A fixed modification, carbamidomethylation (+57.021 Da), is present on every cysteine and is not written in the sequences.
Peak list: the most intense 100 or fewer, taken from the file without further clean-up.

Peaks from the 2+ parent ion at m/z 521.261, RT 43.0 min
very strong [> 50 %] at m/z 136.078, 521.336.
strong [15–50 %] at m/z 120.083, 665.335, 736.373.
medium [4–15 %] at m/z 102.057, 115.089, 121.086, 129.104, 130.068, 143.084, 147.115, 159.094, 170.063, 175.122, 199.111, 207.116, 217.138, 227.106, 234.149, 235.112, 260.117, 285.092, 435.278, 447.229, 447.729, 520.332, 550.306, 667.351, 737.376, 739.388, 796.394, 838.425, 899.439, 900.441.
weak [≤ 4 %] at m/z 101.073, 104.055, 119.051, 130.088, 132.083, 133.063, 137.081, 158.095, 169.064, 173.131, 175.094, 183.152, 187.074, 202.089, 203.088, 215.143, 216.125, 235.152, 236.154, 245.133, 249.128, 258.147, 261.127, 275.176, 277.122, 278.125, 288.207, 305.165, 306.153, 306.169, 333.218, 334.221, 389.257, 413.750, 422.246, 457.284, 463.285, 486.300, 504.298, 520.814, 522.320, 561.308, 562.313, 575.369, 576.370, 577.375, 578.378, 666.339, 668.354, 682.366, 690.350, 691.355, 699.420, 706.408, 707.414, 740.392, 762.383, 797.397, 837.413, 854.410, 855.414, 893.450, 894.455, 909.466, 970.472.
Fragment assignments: 115.089 a2+, 120.083 immonium F, 121.086 immonium F 13C, 136.078 immonium Y, 137.081 immonium Y 13C, 143.084 b2+, 158.095 y1-NH3+, 175.122 y1+, 187.074 internal AD, 207.116 internal AY-CO, 235.112 internal AY, 288.207 y2+, 306.153 b3+, 435.278 y3+, 550.306 y4+, 665.335 y5+, 666.339 y5+ 13C, 736.373 y6+, 737.376 y6+ 13C, 899.439 y7+, 900.441 y7+ 13C, 970.472 y8+
What it could be:
- AAYADDFIR	0.99
Modified residues: none | Molecular formula: C47H68N12O15 | Calculated mass: 1040.4927 Da | Backbone bonds with an ion: 8 of 8 | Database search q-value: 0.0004 | Protein match: ABC transporter ATP-binding protein (BTBSAS_160006, A0A1D2L2S1) | Residues whose order the peaks leave open: none
Probable co-eluting peptide: FPEYDTLR [z=2] - 245.133 b2+, 389.257 y3+, 667.351 y5+, 796.394 y6+, 893.450 y7+

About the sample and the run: The sample: material: bacterial cells; medium: meat simulation medium; time: exponential growth phase. Enzymatic digestion was performed using trypsin. MS/MS on Q Exactive HF-X, fragmentation by HCD.